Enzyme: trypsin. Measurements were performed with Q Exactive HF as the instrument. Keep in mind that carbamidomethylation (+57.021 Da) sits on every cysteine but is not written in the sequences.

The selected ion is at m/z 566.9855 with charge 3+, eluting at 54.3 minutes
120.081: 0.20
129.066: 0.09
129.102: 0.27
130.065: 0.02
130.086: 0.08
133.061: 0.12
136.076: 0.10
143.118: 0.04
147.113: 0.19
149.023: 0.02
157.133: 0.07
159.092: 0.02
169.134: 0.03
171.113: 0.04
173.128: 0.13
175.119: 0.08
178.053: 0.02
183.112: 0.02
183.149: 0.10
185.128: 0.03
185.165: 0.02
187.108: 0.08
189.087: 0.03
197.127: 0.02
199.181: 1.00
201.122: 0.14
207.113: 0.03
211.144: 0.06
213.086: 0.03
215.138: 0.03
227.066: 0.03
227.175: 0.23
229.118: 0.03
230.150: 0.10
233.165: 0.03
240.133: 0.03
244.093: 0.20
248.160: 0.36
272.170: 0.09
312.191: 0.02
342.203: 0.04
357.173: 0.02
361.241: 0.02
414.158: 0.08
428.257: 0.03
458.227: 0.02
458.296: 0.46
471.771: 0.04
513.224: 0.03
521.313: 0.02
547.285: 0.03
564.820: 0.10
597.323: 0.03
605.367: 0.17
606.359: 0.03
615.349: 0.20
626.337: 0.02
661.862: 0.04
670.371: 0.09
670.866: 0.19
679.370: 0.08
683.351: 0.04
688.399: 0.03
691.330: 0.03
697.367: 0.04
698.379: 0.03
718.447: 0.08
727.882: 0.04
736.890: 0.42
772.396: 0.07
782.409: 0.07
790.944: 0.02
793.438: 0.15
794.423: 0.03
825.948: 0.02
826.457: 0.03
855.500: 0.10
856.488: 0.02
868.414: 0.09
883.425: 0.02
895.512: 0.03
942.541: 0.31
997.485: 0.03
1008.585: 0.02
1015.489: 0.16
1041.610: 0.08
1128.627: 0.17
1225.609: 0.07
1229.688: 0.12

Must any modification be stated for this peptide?
None to report.

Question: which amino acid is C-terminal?
Lysine, written K.

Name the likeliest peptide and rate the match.
* LLDQSSVTHLFPITK, 99%

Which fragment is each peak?
120.081: F immonium
129.102: y1-H2O
130.086: y1-NH3
147.113: y1
173.128: int. VT-CO
183.112: int. VT-H2O
183.149: int. PI-CO
187.108: int. SV
197.127: int. IT-H2O
199.181: a2
201.122: int. VT
211.144: int. PI
215.138: int. IT
227.175: b2
229.118: int. LD
230.150: y2-H2O
244.093: int. DQ
248.160: y2
312.191: int. PIT
342.203: b3
361.241: y3
428.257: y7²⁺
458.296: y4
605.367: y5
615.349: y11²⁺
670.371: y12-H2O²⁺
670.866: y12-NH3²⁺
679.370: y12²⁺
718.447: y6
727.882: y13-H2O²⁺
736.890: y13²⁺
793.438: y14²⁺
855.500: y7
1229.688: y11

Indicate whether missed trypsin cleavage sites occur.
It has none.

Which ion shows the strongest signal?
Ion a2 is the peak at m/z 199.181: the first 2 residues (LL), charge 1+, minus CO.

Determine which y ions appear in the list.
y1, y2, y3, y4, y5, y6, y7, y11, y12, y13 and y14.

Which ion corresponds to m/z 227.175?
The m/z 227.175 peak is b2, meaning the first 2 residues (LL), charge 1+.